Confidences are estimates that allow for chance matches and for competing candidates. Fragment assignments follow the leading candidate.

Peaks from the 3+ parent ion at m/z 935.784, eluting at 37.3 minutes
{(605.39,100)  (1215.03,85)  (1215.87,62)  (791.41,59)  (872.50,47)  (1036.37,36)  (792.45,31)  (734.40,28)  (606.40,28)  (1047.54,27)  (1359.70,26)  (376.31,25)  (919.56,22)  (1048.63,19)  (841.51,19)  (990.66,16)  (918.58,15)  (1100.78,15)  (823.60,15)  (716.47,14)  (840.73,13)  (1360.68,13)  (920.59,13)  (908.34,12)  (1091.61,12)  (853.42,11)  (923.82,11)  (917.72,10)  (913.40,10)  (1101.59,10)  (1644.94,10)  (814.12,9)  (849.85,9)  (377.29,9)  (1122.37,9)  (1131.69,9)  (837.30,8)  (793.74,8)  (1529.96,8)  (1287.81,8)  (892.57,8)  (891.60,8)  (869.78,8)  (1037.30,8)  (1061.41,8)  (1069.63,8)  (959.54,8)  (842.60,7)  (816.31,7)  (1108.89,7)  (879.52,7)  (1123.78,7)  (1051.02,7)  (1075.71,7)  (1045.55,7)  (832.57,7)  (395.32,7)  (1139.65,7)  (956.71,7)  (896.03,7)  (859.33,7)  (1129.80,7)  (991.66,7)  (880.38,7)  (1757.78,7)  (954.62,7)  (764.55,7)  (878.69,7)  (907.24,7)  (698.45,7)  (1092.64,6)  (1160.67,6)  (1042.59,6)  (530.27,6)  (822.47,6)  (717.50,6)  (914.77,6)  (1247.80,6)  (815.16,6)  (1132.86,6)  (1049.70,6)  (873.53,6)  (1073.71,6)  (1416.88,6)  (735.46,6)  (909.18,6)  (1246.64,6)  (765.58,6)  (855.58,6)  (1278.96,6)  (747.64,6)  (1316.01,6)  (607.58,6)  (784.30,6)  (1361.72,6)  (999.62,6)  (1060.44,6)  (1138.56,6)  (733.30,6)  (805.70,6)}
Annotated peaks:
y3: 395.32
b5: 530.27
y5: 605.39
y5+i: 606.40
b6-H2O: 698.45
y6-H2O or b6: 716.47
y6: 734.40
y6+i: 735.46
y7: 791.41
y7+i: 792.45
b15-H2O²⁺: 814.12
y16²⁺: 837.30
y17²⁺: 872.50
b16²⁺: 879.52
b17²⁺: 908.34
y8: 919.56
y8+i: 920.59
y18²⁺: 923.82
b8: 959.54
y9: 990.66
y9+i: 991.66
b20²⁺: 1036.37
b9-H2O: 1042.59
y10: 1047.54
y10+i: 1048.63
b9: 1060.44
b21-H2O²⁺: 1091.61
b21²⁺: 1100.78
y11: 1160.67
b11: 1246.64
y24²⁺: 1287.81
b12: 1359.70
b12+i: 1360.68
b16: 1757.78
Candidate: TEPMAWNETADLGLDIGAQGEPLGYR as its M+1 isotope
Estimated probability: 0.50
Alternatives: TEPMAWNETADLGLDIGAQ[Deamidated]GEPLGYR [0.20]
Measured neutral mass: 2804.330 Da (M+1 peak)

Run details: The material is from Homo sapiens. Transfected 293T cells were labelled with biotin, lysed in RIPA buffer, and biotinylated proteins were captured on streptavidin beads and digested on-bead with trypsin. Peptides were run on nano-LC C18 (60 min) with Orbitrap Velos Pro data-dependent CID. Recorded for this sample: strain: HEK293T; material: cells, streptavidin pull-down of biotinylated proteins; genotype: BioID-CTNNB1 fusion, transient; treatment: biotin; dose: 50 µM biotin; time: 18 h biotin labelling; medium: DMEM with 10% fetal bovine serum. The peptides result from digestion with trypsin. The peptide ions were fragmented by CID; the mass spectrometer was LTQ Orbitrap Velos. Fragments were measured at unit resolution, so match them within 0.5 m/z.